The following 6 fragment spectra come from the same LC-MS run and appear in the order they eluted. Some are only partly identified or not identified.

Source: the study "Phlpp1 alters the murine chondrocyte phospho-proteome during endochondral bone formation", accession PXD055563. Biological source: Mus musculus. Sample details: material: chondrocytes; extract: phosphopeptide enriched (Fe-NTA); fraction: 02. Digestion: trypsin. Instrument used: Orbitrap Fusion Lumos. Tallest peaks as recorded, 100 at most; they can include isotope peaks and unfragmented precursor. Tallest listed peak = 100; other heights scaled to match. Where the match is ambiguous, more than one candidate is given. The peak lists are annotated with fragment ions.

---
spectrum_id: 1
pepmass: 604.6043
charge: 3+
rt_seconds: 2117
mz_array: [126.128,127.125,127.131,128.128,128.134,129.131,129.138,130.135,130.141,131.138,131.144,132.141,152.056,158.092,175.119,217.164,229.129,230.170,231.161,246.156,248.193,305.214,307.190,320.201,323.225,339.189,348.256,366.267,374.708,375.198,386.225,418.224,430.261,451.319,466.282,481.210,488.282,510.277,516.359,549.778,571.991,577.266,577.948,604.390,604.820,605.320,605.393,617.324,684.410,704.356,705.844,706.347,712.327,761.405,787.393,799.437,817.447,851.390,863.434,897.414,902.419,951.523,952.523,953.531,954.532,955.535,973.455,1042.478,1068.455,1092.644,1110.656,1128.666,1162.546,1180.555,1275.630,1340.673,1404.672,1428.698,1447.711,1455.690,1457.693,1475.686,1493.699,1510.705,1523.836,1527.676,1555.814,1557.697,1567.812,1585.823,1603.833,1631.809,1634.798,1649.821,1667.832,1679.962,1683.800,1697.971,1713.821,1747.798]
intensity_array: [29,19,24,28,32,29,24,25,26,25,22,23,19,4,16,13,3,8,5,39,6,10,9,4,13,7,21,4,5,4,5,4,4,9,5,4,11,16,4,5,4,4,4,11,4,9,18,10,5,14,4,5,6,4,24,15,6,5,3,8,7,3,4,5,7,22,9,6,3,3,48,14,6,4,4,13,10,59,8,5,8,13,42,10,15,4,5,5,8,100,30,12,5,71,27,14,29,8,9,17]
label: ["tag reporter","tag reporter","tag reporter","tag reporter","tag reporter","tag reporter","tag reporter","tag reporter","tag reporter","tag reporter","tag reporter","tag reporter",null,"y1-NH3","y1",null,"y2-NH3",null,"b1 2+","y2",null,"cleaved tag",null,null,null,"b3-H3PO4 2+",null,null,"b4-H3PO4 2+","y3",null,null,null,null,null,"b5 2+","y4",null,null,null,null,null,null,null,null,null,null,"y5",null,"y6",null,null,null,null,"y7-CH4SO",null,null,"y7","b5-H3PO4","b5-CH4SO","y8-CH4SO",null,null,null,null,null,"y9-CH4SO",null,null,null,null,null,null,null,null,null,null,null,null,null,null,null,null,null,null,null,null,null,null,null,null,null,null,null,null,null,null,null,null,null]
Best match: (+304.21)-RM(+15.99)S(+79.97)ADM(+15.99)SEIEAR
Match confidence: strong

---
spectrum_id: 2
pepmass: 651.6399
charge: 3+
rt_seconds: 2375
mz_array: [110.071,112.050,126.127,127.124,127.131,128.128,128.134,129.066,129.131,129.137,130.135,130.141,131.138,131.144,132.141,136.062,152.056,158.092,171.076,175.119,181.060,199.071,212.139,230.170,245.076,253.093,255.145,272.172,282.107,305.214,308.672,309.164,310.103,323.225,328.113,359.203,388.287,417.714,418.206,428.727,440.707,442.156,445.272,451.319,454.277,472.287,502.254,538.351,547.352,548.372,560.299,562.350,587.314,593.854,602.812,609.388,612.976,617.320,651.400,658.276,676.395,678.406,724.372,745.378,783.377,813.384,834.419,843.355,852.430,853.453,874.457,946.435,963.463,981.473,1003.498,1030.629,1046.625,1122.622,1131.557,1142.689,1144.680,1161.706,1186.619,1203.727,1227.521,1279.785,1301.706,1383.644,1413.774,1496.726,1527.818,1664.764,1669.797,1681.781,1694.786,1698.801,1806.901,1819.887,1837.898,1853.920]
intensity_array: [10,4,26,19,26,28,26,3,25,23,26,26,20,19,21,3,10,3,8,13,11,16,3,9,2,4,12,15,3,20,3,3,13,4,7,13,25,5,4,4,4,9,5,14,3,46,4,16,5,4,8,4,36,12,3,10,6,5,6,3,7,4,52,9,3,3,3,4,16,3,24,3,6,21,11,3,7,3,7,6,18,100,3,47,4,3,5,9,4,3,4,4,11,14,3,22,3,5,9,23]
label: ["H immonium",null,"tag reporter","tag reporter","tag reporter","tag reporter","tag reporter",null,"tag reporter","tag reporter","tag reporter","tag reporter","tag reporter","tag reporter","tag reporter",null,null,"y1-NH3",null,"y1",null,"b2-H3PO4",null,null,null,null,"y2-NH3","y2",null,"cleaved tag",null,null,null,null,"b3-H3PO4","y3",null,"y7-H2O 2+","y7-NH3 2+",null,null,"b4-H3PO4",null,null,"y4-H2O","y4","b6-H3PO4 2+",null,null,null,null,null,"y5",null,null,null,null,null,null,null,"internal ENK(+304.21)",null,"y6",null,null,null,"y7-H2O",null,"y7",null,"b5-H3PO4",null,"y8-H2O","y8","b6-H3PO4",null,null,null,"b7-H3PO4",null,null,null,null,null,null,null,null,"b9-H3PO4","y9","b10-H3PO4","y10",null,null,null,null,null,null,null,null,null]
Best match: (+42.01)-S(+79.97)SENK(+304.21)EQHDLSPR
Match confidence: weak
Close rivals: (+42.01)-SS(+79.97)ENK(+304.21)EQHDLSPR, weak

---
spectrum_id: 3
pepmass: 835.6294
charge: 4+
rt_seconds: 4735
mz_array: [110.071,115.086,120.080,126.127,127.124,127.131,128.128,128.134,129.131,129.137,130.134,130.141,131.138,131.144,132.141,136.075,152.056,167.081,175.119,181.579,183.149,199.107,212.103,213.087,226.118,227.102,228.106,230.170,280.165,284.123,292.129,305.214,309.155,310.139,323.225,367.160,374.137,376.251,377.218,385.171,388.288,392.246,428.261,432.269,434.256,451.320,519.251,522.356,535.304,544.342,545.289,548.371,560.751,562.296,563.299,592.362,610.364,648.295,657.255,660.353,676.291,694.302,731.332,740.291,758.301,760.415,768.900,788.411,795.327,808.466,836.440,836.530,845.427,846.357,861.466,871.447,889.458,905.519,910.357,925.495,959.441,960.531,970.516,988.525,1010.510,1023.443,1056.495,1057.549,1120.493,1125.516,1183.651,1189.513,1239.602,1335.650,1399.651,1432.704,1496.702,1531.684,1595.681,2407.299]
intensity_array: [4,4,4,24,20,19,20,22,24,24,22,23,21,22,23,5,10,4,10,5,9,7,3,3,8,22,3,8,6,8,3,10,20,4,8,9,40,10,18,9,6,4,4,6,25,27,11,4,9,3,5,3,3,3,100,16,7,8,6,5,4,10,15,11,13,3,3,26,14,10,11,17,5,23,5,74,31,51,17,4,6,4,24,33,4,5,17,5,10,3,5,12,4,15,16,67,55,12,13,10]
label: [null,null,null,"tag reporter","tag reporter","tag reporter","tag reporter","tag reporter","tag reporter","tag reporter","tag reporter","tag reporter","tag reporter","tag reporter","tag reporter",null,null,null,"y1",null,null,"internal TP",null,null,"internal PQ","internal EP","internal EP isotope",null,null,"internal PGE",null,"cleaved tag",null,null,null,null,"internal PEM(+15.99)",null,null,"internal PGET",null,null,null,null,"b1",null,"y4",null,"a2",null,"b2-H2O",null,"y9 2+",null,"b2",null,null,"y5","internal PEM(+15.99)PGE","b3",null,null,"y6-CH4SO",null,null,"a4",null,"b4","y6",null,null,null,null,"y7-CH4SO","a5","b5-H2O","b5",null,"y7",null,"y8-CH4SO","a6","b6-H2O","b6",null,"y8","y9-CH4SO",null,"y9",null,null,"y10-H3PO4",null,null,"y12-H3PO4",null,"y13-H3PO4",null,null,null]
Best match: (+304.21)-EEPQTVPEM(+15.99)PGETPPLS(+79.97)PIDM(+15.99)ESQER
Match confidence: very strong

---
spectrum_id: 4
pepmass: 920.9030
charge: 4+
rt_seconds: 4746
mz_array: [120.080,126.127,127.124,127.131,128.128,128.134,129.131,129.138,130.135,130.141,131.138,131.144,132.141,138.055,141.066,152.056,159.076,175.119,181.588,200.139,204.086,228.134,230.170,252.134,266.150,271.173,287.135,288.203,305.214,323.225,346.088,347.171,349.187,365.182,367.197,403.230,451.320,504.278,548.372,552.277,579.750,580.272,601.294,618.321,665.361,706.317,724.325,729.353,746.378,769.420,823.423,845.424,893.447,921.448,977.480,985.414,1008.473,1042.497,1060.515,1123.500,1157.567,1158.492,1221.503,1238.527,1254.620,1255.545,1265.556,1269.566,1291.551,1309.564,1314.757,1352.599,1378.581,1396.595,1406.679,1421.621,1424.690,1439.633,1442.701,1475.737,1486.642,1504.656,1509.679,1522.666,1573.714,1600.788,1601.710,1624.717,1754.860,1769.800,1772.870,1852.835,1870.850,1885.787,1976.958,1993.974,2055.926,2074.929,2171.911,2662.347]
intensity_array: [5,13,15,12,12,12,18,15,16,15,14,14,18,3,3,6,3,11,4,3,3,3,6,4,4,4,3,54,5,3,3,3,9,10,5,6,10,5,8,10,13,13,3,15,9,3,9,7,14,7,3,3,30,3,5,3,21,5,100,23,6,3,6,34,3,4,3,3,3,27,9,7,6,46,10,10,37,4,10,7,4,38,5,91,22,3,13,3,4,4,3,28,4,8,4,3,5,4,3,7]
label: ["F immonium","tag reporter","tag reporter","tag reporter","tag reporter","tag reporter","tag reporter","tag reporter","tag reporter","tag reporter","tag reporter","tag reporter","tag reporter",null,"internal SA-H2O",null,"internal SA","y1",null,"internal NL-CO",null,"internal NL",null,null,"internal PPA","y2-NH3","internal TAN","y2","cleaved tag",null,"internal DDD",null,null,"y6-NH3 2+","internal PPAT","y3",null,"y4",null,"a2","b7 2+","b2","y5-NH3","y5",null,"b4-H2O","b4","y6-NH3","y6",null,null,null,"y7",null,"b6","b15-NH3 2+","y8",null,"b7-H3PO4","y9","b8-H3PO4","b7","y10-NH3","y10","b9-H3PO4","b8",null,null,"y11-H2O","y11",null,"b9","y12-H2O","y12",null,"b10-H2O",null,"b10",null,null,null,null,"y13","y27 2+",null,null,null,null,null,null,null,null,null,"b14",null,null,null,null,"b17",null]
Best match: (+304.21)-C(+57.02)DGSPRT(+79.97)PPST(+79.97)PPATANLSADDDFQNTDLR
Match confidence: weak
Close rivals: (+304.21)-C(+57.02)DGSPRT(+79.97)PPSTPPAT(+79.97)ANLSADDDFQNTDLR, very weak; (+304.21)-C(+57.02)DGSPRT(+79.97)PPS(+79.97)TPPATANLSADDDFQNTDLR, very weak

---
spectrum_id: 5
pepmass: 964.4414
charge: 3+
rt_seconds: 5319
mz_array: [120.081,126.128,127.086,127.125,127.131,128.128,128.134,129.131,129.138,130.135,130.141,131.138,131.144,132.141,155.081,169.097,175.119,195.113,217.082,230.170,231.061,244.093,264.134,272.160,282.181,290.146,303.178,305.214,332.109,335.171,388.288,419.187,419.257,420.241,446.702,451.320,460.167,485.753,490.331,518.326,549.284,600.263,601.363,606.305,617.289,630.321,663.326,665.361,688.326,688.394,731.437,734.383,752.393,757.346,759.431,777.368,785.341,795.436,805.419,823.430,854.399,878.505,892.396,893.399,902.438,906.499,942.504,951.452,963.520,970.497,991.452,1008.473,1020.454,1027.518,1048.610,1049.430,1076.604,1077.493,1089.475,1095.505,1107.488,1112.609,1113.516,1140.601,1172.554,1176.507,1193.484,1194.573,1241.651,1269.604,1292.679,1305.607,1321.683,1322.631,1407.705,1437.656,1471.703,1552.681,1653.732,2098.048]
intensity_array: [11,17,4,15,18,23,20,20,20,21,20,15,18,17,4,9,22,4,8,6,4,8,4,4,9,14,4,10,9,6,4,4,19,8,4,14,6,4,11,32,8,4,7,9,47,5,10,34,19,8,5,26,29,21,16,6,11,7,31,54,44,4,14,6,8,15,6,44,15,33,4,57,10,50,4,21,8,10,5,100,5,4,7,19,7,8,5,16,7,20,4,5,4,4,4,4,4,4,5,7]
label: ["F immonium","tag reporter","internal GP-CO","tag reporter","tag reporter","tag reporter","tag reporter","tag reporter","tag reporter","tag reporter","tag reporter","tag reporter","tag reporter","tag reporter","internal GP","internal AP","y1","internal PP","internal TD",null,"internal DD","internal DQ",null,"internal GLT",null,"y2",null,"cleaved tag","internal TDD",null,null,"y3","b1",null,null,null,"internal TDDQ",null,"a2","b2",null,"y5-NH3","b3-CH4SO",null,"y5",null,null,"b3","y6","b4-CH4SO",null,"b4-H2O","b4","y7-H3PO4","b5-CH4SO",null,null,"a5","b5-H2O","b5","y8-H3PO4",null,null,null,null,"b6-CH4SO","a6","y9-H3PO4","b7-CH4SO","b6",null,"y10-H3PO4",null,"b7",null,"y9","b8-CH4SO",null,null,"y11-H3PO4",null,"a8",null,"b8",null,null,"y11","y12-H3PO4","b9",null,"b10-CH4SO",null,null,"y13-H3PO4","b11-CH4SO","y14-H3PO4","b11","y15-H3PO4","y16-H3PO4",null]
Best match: (+304.21)-NVM(+15.99)SAFGLTDDQVSGPPS(+79.97)APTEDR
Match confidence: very strong

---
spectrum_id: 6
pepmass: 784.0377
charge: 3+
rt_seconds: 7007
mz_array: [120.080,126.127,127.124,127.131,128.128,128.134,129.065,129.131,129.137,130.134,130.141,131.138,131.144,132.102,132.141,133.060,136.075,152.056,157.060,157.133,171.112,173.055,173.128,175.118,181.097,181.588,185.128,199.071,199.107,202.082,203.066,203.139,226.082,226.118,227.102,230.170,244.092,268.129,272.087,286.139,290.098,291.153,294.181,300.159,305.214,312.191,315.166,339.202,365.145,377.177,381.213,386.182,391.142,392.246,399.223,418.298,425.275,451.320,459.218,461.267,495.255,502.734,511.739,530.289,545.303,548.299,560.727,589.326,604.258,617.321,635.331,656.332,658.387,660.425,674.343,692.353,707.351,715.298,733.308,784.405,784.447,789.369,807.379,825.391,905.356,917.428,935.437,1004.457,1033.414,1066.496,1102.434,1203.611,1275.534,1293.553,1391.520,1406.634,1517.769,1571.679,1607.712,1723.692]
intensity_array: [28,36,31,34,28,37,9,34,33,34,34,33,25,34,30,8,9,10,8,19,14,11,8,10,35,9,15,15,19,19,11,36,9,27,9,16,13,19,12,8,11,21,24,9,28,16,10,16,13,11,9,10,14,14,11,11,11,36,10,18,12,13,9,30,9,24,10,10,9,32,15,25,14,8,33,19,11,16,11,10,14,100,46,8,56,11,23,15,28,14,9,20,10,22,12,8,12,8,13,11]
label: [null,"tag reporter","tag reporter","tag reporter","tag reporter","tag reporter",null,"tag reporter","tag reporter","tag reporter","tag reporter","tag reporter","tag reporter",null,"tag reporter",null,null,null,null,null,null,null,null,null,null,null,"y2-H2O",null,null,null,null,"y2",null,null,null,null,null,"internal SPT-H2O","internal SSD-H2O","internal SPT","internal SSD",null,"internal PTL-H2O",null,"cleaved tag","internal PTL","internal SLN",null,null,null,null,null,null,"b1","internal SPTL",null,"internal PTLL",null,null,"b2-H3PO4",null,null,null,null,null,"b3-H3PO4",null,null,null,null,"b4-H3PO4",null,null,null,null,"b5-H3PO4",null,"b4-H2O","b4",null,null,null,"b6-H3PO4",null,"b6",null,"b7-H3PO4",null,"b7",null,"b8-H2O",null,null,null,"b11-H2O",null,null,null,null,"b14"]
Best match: (+304.21)-SS(+79.97)SSGDQSSDSLNSPTLLAL
Match confidence: moderate
Close rivals: (+304.21)-SSS(+79.97)SGDQSSDSLNSPTLLAL, very weak